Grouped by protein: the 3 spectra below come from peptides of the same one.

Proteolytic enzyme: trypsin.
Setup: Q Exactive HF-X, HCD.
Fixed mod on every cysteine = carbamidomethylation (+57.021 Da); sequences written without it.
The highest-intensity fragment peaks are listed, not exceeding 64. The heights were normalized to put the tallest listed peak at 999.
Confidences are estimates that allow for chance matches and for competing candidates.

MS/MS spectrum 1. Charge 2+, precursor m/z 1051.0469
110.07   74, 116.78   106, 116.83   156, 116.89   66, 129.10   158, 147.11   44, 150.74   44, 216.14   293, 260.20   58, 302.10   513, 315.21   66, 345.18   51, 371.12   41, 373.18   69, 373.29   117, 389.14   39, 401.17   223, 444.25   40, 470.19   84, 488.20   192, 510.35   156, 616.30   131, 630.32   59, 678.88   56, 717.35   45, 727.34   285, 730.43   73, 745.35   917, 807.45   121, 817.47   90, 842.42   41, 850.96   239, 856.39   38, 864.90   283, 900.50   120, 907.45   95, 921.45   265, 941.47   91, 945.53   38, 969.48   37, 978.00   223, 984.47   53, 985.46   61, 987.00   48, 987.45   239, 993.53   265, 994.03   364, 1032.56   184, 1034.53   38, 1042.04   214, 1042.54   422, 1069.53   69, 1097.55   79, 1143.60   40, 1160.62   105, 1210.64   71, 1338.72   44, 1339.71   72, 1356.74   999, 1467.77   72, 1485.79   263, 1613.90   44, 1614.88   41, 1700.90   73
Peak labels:
m/z 110.07: H immonium
m/z 129.10: y1-H2O
m/z 147.11: y1
m/z 216.14: internal SK
m/z 260.20: y2
m/z 302.10: b3
m/z 315.21: internal VSK
m/z 345.18: internal SKE
m/z 373.18: a4
m/z 373.29: y3
m/z 401.17: b4
m/z 444.25: internal EVSK
m/z 470.19: b5-H2O
m/z 488.20: b5
m/z 510.35: y4
m/z 616.30: b6
m/z 678.88: y12 2+
m/z 717.35: a7
m/z 727.34: b7-H2O
m/z 730.43: y6
m/z 745.35: b7
m/z 807.45: y14 2+
m/z 817.47: y7
m/z 850.96: y15 2+
m/z 856.39: b16-NH3 2+
m/z 864.90: b16 2+
m/z 900.50: y16 2+
m/z 921.45: b17 2+
m/z 941.47: b9
m/z 945.53: y8
m/z 969.48: b18-NH3 2+
m/z 978.00: b18 2+
m/z 993.53: y18 2+
m/z 994.03: y18 2+ isotope
m/z 1032.56: y9
m/z 1042.04: precursor-H2O 2+
m/z 1042.54: precursor-NH3 2+
m/z 1069.53: b10
m/z 1143.60: y10-NH3
m/z 1160.62: y10
m/z 1338.72: y12-H2O
m/z 1339.71: y12-NH3
m/z 1356.74: y12
m/z 1467.77: y13-H2O
m/z 1485.79: y13
m/z 1700.90: y15
Likeliest peptide: DGEVSKEPVQSQSGYHIIK
Estimated confidence: 99%

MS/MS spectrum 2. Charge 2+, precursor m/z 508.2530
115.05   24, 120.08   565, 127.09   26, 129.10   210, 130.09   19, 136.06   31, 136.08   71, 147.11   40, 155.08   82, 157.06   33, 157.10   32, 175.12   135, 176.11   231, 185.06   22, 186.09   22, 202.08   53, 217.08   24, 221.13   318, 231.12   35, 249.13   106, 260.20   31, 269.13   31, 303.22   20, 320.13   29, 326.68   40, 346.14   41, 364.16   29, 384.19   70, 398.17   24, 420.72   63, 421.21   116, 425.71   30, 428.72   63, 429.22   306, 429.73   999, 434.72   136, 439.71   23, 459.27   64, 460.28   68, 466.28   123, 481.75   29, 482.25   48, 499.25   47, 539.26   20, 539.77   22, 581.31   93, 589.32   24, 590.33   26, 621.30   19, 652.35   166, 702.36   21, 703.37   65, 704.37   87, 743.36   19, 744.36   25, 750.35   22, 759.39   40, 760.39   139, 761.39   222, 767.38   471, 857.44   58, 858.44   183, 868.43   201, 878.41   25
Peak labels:
m/z 120.08: F immonium
m/z 136.08: Y immonium
m/z 175.12: y1
m/z 217.08: internal TD
m/z 221.13: a2
m/z 231.12: b2-H2O
m/z 249.13: b2
m/z 303.22: y2
m/z 326.68: y5 2+
m/z 346.14: b3-H2O
m/z 364.16: b3
m/z 384.19: y6 2+
m/z 425.71: y7-H2O 2+
m/z 434.72: y7 2+
m/z 466.28: y3
m/z 499.25: precursor-H2O 2+
m/z 581.31: y4
m/z 652.35: y5
m/z 750.35: y6-NH3
m/z 767.38: y6
m/z 868.43: y7
Likeliest peptide: FTDADYKR
Estimated confidence: 99%

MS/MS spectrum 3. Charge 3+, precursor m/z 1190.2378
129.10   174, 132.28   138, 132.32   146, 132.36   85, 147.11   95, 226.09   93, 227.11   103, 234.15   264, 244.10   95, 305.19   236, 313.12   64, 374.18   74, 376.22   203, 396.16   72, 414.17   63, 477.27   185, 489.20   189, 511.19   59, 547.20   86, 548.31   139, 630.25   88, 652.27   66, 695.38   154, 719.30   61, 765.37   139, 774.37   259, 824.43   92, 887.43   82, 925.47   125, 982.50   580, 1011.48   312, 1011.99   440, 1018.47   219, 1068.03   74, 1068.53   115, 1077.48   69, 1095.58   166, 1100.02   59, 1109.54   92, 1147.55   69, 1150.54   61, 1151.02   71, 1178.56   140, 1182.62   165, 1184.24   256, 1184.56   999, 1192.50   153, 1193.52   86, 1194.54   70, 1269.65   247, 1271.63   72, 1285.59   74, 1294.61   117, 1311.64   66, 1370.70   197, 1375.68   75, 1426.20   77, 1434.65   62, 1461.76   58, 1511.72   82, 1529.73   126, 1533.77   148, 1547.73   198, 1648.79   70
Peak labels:
m/z 129.10: y1-H2O
m/z 147.11: y1
m/z 226.09: b2-H2O
m/z 227.11: internal PE
m/z 234.15: y2
m/z 244.10: b2
m/z 305.19: y3
m/z 313.12: b3-H2O
m/z 374.18: internal PEF
m/z 376.22: y4
m/z 414.17: b4-H2O
m/z 477.27: y5
m/z 489.20: internal PEFD
m/z 547.20: b5
m/z 548.31: y6
m/z 630.25: b6-H2O
m/z 652.27: internal PEFDY
m/z 695.38: y7
m/z 719.30: b7
m/z 765.37: b15-H2O 2+
m/z 774.37: b15 2+
m/z 824.43: y8
m/z 887.43: b17 2+
m/z 925.47: y9
m/z 982.50: y10
m/z 1011.48: y19 2+
m/z 1011.99: y19 2+ isotope
m/z 1018.47: b19 2+
m/z 1068.03: y20 2+
m/z 1068.53: y20 2+ isotope
m/z 1077.48: b10
m/z 1095.58: y11
m/z 1150.54: b21 2+
m/z 1182.62: y12
m/z 1184.24: precursor-H2O 3+
m/z 1184.56: precursor-NH3 3+
m/z 1269.65: y13
m/z 1285.59: b24-NH3 2+
m/z 1370.70: y14
m/z 1434.65: b14
m/z 1529.73: b15-H2O
m/z 1533.77: y15
m/z 1547.73: b15
m/z 1648.79: y16
Likeliest peptide: ENSTDTATKEDGGKLPEFDYTSSLGTEFATAASK
Estimated confidence: 99%

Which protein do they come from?
Foldase protein PrsA (prsA, A0AAW9K2S6, Carnobacterium maltaromaticum).

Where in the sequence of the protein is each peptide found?
FTDADYKR (124-131), ENSTDTATKEDGGKLPEFDYTSSLGTEFATAASK (172-205), DGEVSKEPVQSQSGYHIIK (208-226).

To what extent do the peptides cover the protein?
20% (61 of 299 residues).